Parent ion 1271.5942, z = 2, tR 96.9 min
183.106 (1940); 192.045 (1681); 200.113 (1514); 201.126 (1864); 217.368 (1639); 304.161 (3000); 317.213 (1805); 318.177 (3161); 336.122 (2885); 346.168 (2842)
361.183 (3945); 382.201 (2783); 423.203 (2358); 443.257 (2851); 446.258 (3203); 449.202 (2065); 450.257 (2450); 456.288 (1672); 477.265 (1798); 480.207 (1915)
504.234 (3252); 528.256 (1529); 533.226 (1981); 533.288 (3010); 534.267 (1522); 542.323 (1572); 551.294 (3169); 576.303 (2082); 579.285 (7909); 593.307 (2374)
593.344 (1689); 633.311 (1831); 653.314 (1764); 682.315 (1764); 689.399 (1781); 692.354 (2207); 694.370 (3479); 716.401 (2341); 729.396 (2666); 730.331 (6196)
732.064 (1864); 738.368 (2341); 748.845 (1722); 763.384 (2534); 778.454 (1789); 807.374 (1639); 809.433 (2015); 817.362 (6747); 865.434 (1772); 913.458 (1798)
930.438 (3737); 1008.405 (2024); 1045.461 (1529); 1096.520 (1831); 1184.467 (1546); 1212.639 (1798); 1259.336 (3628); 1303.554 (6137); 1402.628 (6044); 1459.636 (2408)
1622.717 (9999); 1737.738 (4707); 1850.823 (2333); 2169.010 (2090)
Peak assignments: y14 (1622.717), b6 (579.285), y7 (817.362), y6 (730.331), y11 (1303.554), y12 (1402.628), y15 (1737.738), internal FGVG (361.183), y8 (930.438), y4 (504.234), a6 (551.294), internal GFI (318.177), y2 (304.161), y13 (1459.636), y16 (1850.823), internal LDYG (449.202), y9 (1045.461)
Best match: AFGVGFILDYGVEEDLSPEEAER
ID confidence: almost certain
Modified residues: none; Elemental formula: C114H168N26O40; Mass error: -6.8 ppm; Bonds covered: 13 of 22; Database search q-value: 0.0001; From protein: Proline dehydrogenase (Prodh, F1MAR6); Protein positions: 161-183; Taxon: Rattus norvegicus; Neutral mass: 2541.174 Da; Order taken from the database: A1-F6, P18-E19, E20-A21, E22-R23

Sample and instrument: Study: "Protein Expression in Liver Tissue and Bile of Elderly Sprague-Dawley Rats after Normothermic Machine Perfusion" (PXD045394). Organism of origin: Rattus norvegicus. Conditions of this sample: strain: Sprague-Dawley; material: liver tissue. Proteins were subjected to digestion with trypsin. Data acquired on impact II.